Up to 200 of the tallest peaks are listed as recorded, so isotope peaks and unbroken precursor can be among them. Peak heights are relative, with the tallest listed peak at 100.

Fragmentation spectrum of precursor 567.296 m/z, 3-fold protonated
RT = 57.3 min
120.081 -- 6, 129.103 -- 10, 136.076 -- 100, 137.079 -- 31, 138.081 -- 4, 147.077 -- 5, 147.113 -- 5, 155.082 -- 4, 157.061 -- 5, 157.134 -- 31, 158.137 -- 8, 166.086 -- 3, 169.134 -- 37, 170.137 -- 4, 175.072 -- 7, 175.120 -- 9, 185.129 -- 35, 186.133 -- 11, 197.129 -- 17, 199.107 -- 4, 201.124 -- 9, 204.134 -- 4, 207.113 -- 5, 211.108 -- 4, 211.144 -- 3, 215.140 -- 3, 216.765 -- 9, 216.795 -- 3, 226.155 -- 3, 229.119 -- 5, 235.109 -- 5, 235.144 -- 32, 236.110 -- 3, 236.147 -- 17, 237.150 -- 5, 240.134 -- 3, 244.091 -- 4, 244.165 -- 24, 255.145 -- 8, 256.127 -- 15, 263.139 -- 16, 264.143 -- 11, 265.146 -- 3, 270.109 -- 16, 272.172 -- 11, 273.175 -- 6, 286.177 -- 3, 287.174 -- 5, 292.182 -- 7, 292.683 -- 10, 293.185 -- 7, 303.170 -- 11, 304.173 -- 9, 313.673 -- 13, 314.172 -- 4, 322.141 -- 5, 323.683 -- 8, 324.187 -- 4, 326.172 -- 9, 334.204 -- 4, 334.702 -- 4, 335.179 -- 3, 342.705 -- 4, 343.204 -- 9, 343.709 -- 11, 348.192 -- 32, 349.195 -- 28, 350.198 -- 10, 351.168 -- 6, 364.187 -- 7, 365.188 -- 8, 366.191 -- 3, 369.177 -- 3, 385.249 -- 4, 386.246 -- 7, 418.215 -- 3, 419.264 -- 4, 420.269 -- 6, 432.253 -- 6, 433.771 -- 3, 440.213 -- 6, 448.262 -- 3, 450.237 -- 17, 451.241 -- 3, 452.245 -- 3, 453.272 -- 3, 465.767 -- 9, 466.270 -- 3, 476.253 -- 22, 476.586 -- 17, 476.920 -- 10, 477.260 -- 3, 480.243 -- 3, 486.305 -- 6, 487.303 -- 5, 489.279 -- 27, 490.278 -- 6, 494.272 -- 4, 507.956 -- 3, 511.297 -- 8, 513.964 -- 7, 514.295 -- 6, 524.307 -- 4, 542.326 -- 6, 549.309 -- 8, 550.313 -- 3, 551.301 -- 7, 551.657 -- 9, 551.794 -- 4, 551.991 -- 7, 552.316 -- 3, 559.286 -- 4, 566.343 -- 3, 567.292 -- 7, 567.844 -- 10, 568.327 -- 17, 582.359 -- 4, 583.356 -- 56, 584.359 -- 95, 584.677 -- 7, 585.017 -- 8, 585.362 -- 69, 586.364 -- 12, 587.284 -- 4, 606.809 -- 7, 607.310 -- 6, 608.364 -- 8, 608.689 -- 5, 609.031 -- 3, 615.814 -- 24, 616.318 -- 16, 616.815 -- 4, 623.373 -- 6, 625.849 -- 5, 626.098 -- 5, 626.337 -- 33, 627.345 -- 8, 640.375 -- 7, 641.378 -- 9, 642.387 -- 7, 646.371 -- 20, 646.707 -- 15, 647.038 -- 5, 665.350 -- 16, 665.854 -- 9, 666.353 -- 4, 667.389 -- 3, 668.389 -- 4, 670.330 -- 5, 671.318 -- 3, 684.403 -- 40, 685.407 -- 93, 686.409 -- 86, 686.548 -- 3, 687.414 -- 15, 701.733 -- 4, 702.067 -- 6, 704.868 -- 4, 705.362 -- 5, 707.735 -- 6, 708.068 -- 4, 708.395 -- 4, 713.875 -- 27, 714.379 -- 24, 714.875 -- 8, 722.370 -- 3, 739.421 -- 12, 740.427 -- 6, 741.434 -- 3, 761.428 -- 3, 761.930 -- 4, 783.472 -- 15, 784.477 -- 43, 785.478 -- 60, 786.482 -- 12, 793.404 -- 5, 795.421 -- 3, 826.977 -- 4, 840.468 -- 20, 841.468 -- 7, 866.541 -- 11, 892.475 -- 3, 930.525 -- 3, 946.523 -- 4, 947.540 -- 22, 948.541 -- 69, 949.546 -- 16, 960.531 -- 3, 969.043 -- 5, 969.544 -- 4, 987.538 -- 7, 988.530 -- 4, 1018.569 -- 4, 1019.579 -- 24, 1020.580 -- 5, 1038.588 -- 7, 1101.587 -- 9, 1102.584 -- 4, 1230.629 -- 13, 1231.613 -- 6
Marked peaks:
175.12,y1
432.25,y4
489.28,y5
626.34,y6
313.67,y6(2+)
739.42,y7
840.47,y8
987.54,y9
494.27,y9(2+)
1101.59,y10
1230.63,y11
615.81,y11(2+)
665.35,y12(2+)
713.88,y13(2+)
476.25,y13(3+)
175.07,b2
606.81,y11-18(2+)
704.87,y13-18(2+)
705.36,y13-17(2+)
157.06,b2-18
256.13,b3-18
147.08,a2
120.08,Imm-F
314.17,y6(2+) isotope
476.59,y13(3+) isotope
476.92,y13(3+) 2nd isotope
490.28,y5 isotope
607.31,y11-18(2+) isotope
616.32,y11(2+) isotope
616.82,y11(2+) 2nd isotope
627.35,y6 isotope
665.85,y12(2+) isotope
666.35,y12(2+) 2nd isotope
714.38,y13(2+) isotope
714.88,y13(2+) 2nd isotope
740.43,y7 isotope
741.43,y7 2nd isotope
841.47,y8 isotope
1102.58,y10 isotope
Matches:
1) SSVPVENFTIHGGLSR (near certain, 99%)
Modifications: none
Chemical formula: C74H118N22O24
Theoretical neutral mass: 1698.8689 Da
Matched intensity: 18%
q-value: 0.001
Protein match: 2-oxoglutarate dehydrogenase complex component E1 (Ogdh, Q60597)
Protein positions: 622-637
Measured neutral mass: 1698.866 Da

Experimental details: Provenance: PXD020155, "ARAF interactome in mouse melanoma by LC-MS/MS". Species sampled: Mus musculus. Experimental condition: strain: NRAS-mutated mouse melanoma cells; material: cultured melanoma cells; medium: HAM F-12 with 10% fetal bovine serum; extract: anti-ARAF immunoprecipitation, on-bead tryptic digest. Cleavage enzyme: trypsin. Peptides were fragmented with HCD and the spectra were recorded on Q Exactive HF-X.